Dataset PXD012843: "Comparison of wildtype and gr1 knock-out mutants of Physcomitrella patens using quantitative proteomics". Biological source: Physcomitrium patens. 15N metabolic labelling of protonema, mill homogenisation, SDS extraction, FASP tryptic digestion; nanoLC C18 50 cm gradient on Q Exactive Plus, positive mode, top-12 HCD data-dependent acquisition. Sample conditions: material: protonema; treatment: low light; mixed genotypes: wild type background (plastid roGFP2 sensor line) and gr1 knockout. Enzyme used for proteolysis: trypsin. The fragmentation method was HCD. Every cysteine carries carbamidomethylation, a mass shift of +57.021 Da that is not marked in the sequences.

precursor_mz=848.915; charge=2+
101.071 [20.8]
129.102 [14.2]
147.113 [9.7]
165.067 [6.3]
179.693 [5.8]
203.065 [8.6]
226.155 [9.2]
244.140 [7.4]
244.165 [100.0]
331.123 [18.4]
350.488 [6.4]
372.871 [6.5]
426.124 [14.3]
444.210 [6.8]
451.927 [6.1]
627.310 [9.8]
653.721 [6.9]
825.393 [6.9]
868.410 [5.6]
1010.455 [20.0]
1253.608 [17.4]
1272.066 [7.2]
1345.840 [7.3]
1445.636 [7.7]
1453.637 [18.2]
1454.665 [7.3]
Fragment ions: 147.113 [y1 +K], 244.165 [y2 +P], 1253.608 [y11], 627.310 [y11(2+)], 203.065 [b2 +SD], 331.123 [b3 +Q], 444.210 [b4 +L], 825.393 [b7 +PHF], 1453.637 [b13], 129.102 [y1-18], 226.155 [y2-18], 101.071 [imm. Q]
Potential peptides:
1. SDQLPHFEVDAVDPK - 0.90
Molecular formula: C75H113N19O26
Theoretical neutral mass: 1695.8104 Da
Explained intensity: 68%
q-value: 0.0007
Measured neutral mass: 1695.815 Da
Residues the ladder does not order: S1-D2, P5-F7, E8-D13